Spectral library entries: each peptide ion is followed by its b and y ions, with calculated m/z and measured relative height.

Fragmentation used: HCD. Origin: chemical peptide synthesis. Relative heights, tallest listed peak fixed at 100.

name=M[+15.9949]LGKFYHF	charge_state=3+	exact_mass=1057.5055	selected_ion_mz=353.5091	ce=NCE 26
#mz	Int.	Ion
166.0863	92	y1
261.1267	5	b2
303.1452	36	y2
307.1421	16	y4(2+)
371.1896	5	y5(2+)
378.6911	64	b6(2+)
399.7003	100	y6(2+)
447.2206	5	b7(2+)
456.2423	33	y7(2+)
466.2085	46	y3
613.2769	53	y4
756.3749	43	b6
798.3933	12	y6

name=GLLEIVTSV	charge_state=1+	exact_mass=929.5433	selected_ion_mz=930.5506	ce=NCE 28
#mz	Int.	Ion
171.1128	7	b2
205.1183	7	y2
284.1969	25	b3
413.2395	100	b4
526.3235	65	b5
625.3920	37	b6
726.4396	19	b7
813.4716	10	b8

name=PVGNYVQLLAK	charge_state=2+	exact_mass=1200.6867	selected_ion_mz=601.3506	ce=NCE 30
#mz	Int.	Ion
147.1128	24	y1
197.1284	46	b2
218.1499	20	y2
254.1499	11	b3
331.2340	10	y3
368.1928	7	b4
444.3181	10	y4
531.2562	7	b5
572.3766	12	y5
630.3246	4	b6
671.4450	17	y6
758.3832	7	b7
834.5084	14	y7
871.4672	11	b8
948.5513	9	y8
1005.5728	100	y9
1104.6411	27	y10